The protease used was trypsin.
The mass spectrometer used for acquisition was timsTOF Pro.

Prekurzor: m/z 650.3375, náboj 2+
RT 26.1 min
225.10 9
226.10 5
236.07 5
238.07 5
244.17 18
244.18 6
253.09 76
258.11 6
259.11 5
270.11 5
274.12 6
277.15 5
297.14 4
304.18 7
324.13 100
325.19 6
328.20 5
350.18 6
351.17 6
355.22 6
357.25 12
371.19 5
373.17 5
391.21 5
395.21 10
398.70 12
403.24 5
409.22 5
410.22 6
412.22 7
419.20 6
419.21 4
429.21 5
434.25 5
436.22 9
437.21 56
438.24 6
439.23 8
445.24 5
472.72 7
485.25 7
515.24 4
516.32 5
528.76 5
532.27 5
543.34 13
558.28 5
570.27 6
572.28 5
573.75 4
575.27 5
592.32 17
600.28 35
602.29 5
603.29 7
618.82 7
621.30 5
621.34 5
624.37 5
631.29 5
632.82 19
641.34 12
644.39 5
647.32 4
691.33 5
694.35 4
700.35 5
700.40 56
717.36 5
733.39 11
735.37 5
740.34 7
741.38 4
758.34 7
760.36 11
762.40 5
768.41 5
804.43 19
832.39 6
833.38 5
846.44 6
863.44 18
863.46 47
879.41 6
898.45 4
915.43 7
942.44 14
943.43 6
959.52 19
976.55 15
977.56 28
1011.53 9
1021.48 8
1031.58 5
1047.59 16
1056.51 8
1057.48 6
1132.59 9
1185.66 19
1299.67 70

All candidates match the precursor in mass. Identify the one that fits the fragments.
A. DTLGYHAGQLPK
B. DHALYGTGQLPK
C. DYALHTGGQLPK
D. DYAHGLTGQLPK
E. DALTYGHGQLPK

B, DHALYGTGQLPK.

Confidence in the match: 99%
Fragment matches: 324.13 is b3, 253.09 is b2, 1299.67 is prec, 700.40 is y7, 437.21 is b4, 863.46 is y8, 600.28 is b5, 959.52 is y9-NH3, 244.17 is y2, 1047.59 is y10, 976.55 is y9, 641.34 is prec-H2O^2, 357.25 is y3, 225.10 is a2, 1056.51 is b10, 758.34 is b7, 740.34 is b7-H2O, 485.25 is HALY internal, 846.44 is y8-NH3, 943.43 is b9, 528.76 is b10^2, 277.15 is LY internal, 419.21 is b4-H2O